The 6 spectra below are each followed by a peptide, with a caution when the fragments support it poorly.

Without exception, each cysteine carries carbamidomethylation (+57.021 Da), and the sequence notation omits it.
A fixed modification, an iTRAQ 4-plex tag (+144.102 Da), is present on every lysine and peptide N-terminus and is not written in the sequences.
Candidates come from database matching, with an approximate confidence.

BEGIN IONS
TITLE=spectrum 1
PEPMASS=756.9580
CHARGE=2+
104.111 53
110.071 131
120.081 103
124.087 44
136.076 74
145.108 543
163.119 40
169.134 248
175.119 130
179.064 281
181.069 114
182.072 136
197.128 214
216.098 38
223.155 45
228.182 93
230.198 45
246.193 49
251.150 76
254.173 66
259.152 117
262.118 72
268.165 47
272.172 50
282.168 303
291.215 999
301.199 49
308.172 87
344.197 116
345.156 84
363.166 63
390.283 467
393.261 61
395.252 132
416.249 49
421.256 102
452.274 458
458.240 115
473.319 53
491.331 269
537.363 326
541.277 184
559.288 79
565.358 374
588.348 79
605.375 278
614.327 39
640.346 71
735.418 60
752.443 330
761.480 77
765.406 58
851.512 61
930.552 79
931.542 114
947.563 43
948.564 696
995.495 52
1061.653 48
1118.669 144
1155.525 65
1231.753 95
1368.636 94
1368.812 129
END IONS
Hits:
1. HLGLPVFNTVK, 0.99
Mods: only the fixed ones
Chemical formula: C66[13C]6H117N17[15N]2O16
Calculated monoisotopic mass: 1511.9068 Da
Mass error: -3.5 ppm
Explained intensity: 75%
Organism: Mus musculus
Marked peaks:
- 291.215: y1
- 948.564: y7
- 145.108: cleaved tag
- 390.283: y2
- 452.274: b3
- 565.358: b4
- 752.443: y5
- 537.363: a4
- 282.168: b1
- 605.375: y4
- 491.331: y3
- 169.134: internal PV-28
- 197.128: internal PV
- 1118.669: y9
- 395.252: b2
- 110.071: imm. H
- 344.197: internal PVF
- 458.240: internal PVFN
- 931.542: y7-17
- 120.081: imm. F
- 1231.753: y10
- 345.156: internal FNT-18
- 588.348: y4-17
- 559.288: internal PVFNT
- 930.552: y7-18
- 761.480: b6
- 262.118: internal FN
- 254.173: a1
- 363.166: internal FNT
- 851.512: y6
- 735.418: y5-17
- 473.319: y3-18
- 1061.653: y8
- 268.165: internal GLP
- 216.098: internal NT

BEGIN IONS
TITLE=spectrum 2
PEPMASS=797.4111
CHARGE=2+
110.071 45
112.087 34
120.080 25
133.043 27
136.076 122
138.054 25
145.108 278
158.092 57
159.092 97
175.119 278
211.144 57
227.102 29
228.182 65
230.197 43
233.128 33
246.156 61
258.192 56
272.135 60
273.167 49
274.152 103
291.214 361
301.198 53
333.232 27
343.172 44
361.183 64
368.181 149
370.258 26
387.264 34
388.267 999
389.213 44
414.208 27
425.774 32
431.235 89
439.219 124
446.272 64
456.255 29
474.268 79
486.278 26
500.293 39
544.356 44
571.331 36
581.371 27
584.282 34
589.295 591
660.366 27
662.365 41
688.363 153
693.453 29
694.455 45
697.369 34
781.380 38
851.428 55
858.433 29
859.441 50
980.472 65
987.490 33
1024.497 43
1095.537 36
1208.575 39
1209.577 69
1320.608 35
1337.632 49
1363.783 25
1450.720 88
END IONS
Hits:
1. LQNAMTESGVMLR, 0.90
Mods: only the fixed ones
Chemical formula: C63[13C]3H116N19[15N]O21S2
Calculated monoisotopic mass: 1592.8136 Da
Mass error: -3.8 ppm
Explained intensity: 16%
Organism: Mus musculus
Marked peaks:
- 145.108: cleaved tag
- 175.119: y1
- 158.092: y1-17
- 258.192: b1
- 230.197: a1
- 662.365: y6
- 500.293: b3
- 1208.575: y11
- 571.331: b4
- 112.087: imm. R-17

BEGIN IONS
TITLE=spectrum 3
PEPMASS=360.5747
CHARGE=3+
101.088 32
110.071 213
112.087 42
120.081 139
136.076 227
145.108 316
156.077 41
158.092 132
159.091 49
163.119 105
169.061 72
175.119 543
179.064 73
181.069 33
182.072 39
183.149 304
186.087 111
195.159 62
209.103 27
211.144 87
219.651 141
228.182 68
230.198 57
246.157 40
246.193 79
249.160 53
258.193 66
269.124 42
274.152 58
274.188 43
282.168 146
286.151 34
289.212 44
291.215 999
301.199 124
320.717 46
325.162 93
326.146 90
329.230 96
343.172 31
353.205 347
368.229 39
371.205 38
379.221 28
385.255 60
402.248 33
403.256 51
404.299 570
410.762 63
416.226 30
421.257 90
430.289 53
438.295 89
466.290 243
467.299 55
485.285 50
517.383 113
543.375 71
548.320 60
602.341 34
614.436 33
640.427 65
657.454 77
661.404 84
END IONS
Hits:
1. HAIPIIK, 0.90
Mods: only the fixed ones
Chemical formula: C46[13C]6H90N12[15N]2O10
Calculated monoisotopic mass: 1078.7106 Da
Mass error: -7.7 ppm
Explained intensity: 42%
Marked peaks:
- 291.215: y1
- 404.299: y2
- 353.205: b2
- 145.108: cleaved tag
- 466.290: b3
- 110.071: imm. H
- 282.168: b1
- 517.383: y3
- 438.295: a3
- 274.188: y1-17
- 614.436: y4

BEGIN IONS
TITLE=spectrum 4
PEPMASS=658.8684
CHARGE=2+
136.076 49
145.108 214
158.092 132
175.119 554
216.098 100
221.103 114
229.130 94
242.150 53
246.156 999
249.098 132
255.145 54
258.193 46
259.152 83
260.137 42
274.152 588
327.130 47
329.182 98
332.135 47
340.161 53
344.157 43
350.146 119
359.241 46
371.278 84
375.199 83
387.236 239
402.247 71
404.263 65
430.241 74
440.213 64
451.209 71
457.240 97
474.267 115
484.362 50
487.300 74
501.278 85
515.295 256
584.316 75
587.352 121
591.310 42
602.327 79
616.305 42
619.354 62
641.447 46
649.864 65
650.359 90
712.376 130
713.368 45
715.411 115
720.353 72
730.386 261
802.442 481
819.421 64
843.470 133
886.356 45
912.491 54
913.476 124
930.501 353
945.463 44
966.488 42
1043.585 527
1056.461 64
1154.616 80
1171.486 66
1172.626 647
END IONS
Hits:
1. ELQSQIVEAR, 0.99
Mods: only the fixed ones
Chemical formula: C53[13C]3H97N16[15N]O19
Calculated monoisotopic mass: 1315.7218 Da
Mass error: +0.4 ppm
Explained intensity: 70%
Organism: Mus musculus
Marked peaks:
- 246.156: y2
- 274.152: b1
- 175.119: y1
- 1043.585: y9
- 802.442: y7
- 930.501: y8
- 730.386: b5
- 515.295: b3
- 387.236: b2
- 145.108: cleaved tag
- 843.470: b6
- 158.092: y1-17
- 712.376: b5-18
- 913.476: y8-17
- 587.352: y5
- 715.411: y6
- 474.267: y4
- 216.098: internal QS
- 329.182: internal LQS
- 457.240: y4-17
- 229.130: y2-17
- 650.359: p-17^2
- 375.199: y3
- 602.327: b4
- 584.316: b4-18
- 487.300: a3
- 649.864: p-18^2
- 912.491: y8-18
- 242.150: internal LQ
- 359.241: a2
- 344.157: internal QSQ

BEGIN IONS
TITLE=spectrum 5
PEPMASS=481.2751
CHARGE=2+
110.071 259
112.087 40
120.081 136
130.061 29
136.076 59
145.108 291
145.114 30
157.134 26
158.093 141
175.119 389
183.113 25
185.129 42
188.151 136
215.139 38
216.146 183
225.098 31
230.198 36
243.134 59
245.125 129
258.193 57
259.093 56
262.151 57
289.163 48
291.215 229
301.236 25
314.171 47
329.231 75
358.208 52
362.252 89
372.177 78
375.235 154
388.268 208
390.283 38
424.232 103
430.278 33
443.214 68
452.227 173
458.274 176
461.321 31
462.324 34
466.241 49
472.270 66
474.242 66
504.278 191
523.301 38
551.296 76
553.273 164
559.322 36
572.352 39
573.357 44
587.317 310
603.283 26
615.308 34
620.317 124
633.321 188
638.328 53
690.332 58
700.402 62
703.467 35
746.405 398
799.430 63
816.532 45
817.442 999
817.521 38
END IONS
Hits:
1. ALEELSR, 0.50
2. ALEEISR, 0.50
Marked peaks under the best match:
- 746.405: y6
- 175.119: y1
- 587.317: b4
- 145.108: cleaved tag
- 504.278: y4
- 633.321: y5
- 216.146: b1
- 458.274: b3
- 375.235: y3
- 158.093: y1-17
- 188.151: a1
- 245.125: y2-17
- 372.177: internal LEE
- 329.231: b2
- 472.270: p-18^2
- 700.402: b5
- 262.151: y2
- 358.208: y3-17
- 112.087: imm. R-17
- 559.322: a4
- 615.308: y5-18
- 430.278: a3
- 301.236: a2

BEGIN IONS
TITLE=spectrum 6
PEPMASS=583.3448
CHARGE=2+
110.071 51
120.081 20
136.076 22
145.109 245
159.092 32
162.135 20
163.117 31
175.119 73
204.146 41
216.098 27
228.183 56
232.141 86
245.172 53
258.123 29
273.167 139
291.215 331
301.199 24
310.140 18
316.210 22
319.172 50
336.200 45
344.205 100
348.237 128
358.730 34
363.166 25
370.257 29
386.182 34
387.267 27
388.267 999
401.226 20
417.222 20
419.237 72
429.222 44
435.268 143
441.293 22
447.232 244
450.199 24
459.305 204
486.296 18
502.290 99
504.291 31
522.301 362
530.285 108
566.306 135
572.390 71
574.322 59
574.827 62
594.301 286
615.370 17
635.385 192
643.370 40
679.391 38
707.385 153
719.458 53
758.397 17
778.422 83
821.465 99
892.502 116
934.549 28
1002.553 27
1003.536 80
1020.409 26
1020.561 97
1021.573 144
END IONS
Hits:
1. SSQFLAPK, 0.99
Mods: only the fixed ones
Chemical formula: C48[13C]6H88N12[15N]2O14
Calculated monoisotopic mass: 1164.6746 Da
Mass error: +0.3 ppm
Explained intensity: 56%
Organism: Mus musculus
Marked peaks:
- 388.267: y2
- 291.215: y1
- 594.301: b4
- 145.109: cleaved tag
- 447.232: b3
- 459.305: y3
- 707.385: b5
- 566.306: a4
- 232.141: b1
- 778.422: b6
- 419.237: a3
- 572.390: y4
- 574.827: p-17^2
- 719.458: y5
- 319.172: b2
- 429.222: b3-18
- 204.146: a1
- 679.391: a5
- 370.257: y2-18
- 934.549: y7
- 216.098: internal SQ
- 363.166: internal SQF
- 441.293: y3-18
- 120.081: imm. F

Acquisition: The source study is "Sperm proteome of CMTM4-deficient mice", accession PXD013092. The origin of the sample is Mus musculus. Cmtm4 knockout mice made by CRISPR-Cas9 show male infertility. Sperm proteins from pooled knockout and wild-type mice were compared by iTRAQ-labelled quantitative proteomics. Protein digestion was performed with trypsin. The peptides were measured on Q Exactive.